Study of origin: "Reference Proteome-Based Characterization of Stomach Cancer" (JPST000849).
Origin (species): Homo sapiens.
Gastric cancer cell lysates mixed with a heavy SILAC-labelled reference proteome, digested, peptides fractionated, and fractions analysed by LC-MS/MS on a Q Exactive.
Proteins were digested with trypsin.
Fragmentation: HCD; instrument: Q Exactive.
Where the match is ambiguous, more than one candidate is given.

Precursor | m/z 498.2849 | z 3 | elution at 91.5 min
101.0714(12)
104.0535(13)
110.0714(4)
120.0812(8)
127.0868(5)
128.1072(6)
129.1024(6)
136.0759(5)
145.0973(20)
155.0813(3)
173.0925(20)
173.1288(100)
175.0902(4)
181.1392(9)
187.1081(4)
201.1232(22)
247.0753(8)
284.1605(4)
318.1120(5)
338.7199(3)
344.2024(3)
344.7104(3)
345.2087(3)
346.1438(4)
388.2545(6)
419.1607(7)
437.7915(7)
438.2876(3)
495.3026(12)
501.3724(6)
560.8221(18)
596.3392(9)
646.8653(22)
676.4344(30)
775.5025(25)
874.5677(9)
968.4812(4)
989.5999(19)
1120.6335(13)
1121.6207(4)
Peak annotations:
  181.14 y1
  1120.63 y9
  560.82 y9^2
  596.34 y10^2
  646.87 y11^2
  201.12 b2
  284.16 b3-H2O
  173.13 a2
  145.10 TA-CO internal
  155.08 TA-H2O internal
  173.09 TA internal
  104.05 Imm-M
  136.08 Imm-Y
Peptide: TVTAM(ox)DVVYALK(+4)R(+6) (prob. 0.30)
Neutral mass: 1491.833 Da